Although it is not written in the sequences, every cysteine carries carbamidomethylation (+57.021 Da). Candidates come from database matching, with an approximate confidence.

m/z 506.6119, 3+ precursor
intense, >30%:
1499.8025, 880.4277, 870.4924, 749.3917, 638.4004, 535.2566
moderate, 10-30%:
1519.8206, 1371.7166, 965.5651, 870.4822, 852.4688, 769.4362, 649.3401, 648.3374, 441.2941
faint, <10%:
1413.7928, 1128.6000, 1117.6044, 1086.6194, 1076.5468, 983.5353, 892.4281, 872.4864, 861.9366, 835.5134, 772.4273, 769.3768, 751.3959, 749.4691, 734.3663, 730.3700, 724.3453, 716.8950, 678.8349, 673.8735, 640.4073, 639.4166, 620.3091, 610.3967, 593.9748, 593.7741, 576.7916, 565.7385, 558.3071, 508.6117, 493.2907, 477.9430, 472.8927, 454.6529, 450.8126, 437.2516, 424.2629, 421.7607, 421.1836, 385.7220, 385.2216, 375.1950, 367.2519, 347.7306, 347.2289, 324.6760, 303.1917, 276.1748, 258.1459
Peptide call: RPIGK(+86.04)MTIMEQK - 90%
Mods: hydroxyisobutyrylation on K5
Formula: C65H116N18O19S2
Precursor error: +2.2 ppm
Matched intensity: 45%
Backbone bonds with an ion: 7 of 11
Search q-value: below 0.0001
Source protein: ATP-binding cassette sub-family D member 3 (Abcd3, P55096)
Taxon: Mus musculus
Neutral mass: 1516.814 Da
Peak annotations: 258.1459 [y(2)-NH3], 324.6760 [y(5)++], 367.2519 [b(3)], 375.1950 [y(6)++], 385.2216 [b(6)++], 424.2629 [b(4)], 535.2566 [y(4)], 638.4004 [b(5)], 648.3374 [y(5)], 749.3917 [y(6)], 769.4362 [b(6)], 852.4688 [b(7)-H2O], 870.4822 [b(7)], 880.4277 [y(7)], 965.5651 [b(8)-H2O], 1076.5468 [y(8)-H2O], 1371.7166 [b(11)]

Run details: Origin (species): Mus musculus. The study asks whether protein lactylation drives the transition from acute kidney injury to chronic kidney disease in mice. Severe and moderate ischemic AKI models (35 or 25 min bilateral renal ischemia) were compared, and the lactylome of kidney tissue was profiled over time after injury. The sample: material: kidney. Digestion of the proteins employed trypsin. Run on timsTOF Pro. Multiply charged fragments may be listed at their singly charged m/z, since the data were charge-deconvoluted.